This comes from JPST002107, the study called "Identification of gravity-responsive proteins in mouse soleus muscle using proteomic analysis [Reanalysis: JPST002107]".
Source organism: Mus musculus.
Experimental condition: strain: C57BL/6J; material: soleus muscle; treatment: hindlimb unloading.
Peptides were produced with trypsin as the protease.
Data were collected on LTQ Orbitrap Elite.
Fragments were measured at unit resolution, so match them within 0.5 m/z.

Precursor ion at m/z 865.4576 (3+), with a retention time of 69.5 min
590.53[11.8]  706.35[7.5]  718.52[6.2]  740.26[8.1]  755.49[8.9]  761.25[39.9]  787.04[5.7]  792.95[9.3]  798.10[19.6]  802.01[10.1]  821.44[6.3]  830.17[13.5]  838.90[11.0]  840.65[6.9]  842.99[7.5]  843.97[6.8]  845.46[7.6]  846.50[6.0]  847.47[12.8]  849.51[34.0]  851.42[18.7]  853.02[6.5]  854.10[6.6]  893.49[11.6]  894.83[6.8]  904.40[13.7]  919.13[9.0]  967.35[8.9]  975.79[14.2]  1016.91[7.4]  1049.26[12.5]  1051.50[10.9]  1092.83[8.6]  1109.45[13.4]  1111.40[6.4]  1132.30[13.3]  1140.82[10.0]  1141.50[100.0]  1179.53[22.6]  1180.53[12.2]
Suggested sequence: VGNEYVTK[Carbamidomethyl]GQNVQQVSYAIGALAK
ID confidence: very weak, 20%
Next best: [Carbamidomethyl]-VGNEYVTKGQNVQQVSYAIGALAK (very weak, 10%); something unlisted (moderate, 70%)
The fragments leave the site open.
Observed mass: 2593.351 Da
Annotated peaks, assuming the first:
590.53[11.8](?)  706.35[7.5](?)  718.52[6.2](?)  740.26[8.1](?)  755.49[8.9](?)  761.25[39.9](?)  787.04[5.7](?)  792.95[9.3](b14-H2O++)  798.10[19.6](?)  802.01[10.1](b14++)  821.44[6.3](?)  830.17[13.5](?)  838.90[11.0](?)  840.65[6.9](?)  842.99[7.5](?)  843.97[6.8](?)  845.46[7.6](?)  846.50[6.0](?)  847.47[12.8](?)  849.51[34.0](?)  851.42[18.7](b15++)  853.02[6.5](?)  854.10[6.6](?)  893.49[11.6](y9)  894.83[6.8](b16++)  904.40[13.7](?)  919.13[9.0](?)  967.35[8.9](y18++ or b17-H2O++)  975.79[14.2](?)  1016.91[7.4](y19++)  1049.26[12.5](?)  1051.50[10.9](?)  1092.83[8.6](?)  1109.45[13.4](?)  1111.40[6.4](?)  1132.30[13.3](?)  1140.82[10.0](?)  1141.50[100.0](?)  1179.53[22.6](?)  1180.53[12.2](?)